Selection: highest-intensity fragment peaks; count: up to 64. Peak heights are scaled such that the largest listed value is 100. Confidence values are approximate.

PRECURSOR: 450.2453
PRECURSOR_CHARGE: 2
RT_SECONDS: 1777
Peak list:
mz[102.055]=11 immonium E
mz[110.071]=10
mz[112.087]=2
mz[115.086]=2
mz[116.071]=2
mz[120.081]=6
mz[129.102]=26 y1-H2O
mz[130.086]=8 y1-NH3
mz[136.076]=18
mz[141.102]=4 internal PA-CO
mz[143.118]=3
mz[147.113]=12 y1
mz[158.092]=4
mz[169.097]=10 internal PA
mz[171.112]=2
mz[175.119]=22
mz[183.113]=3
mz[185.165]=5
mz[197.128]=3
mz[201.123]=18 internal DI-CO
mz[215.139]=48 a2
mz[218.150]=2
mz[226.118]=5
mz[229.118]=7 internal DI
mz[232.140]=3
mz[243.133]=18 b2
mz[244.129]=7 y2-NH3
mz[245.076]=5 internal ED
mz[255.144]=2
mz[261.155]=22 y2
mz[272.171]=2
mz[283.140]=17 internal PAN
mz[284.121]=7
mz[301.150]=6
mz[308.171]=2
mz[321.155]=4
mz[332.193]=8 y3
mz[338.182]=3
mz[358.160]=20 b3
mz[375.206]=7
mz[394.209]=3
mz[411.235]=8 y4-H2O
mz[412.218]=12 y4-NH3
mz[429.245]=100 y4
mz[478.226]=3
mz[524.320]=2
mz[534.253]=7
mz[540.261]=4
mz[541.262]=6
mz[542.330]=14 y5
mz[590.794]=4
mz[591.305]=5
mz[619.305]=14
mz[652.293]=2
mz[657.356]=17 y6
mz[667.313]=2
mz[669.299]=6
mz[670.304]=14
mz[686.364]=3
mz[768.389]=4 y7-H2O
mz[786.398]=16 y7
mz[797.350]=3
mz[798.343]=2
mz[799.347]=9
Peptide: IEDIPANK
Confidence in the match: almost certain, 99%
PTMs: none
Formula: C39H66N10O14
Calculated monoisotopic mass: 898.4760 Da
Intensity explained: 66%
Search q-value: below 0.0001
Source protein: Solute carrier family 15 member 2 (SLC15A2, Q16348)
Precursor neutral mass: 898.476 Da
Residues whose order the peaks leave open: none

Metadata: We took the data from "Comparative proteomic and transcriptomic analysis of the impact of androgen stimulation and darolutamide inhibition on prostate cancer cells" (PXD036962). The analysed material came from Homo sapiens. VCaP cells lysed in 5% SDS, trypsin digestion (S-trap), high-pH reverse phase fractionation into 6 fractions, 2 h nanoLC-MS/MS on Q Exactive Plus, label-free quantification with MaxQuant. Experimental condition: strain: VCaP; material: prostate cancer cell line. The enzyme used for digestion was trypsin. The instrument in this experiment was Q Exactive Plus; ions were fragmented by HCD.